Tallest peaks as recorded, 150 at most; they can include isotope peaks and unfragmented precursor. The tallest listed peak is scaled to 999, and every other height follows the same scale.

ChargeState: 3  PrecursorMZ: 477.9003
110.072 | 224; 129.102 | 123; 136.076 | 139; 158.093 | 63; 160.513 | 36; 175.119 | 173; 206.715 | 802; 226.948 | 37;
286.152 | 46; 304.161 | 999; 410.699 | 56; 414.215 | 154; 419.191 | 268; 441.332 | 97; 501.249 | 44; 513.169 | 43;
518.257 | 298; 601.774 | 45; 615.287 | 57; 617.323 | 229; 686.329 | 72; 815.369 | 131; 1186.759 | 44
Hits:
* YIHSNAEVVDER (confident)
Precursor mass error: +0.0 ppm
Protein match: Peptidase M42 (PFDSM3638_07795, A0A5C0XWJ6)
Position in protein: 316-327
Species: Pyrococcus furiosus
Neutral mass: 1430.679 Da
Order taken from the database: Y1-H3
Fragment assignments: 110.072 imm H, 136.076 imm Y, 158.093 y1-NH3, 175.119 y1, 286.152 y2-H2O, 304.161 y2, 414.215 b3, 419.191 y3, 501.249 b4, 518.257 y4, 615.287 b5, 617.323 y5, 686.329 b6, 815.369 b7

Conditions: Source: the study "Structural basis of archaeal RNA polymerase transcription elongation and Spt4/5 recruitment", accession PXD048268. The specimen is from Pyrococcus furiosus. Conditions of this sample: material: His-tag affinity eluate from cell lysate; genotype: His-tagged rpoD (RNA polymerase subunit D); treatment: pulldown bait: His-tagged RNA polymerase; time: 12 hours growth; medium: half-strength SME with yeast extract, peptone, pyruvate; setting: 95 °C, anaerobic. Protein digestion was performed with trypsin. Measurements were performed with Q Exactive HF as the instrument.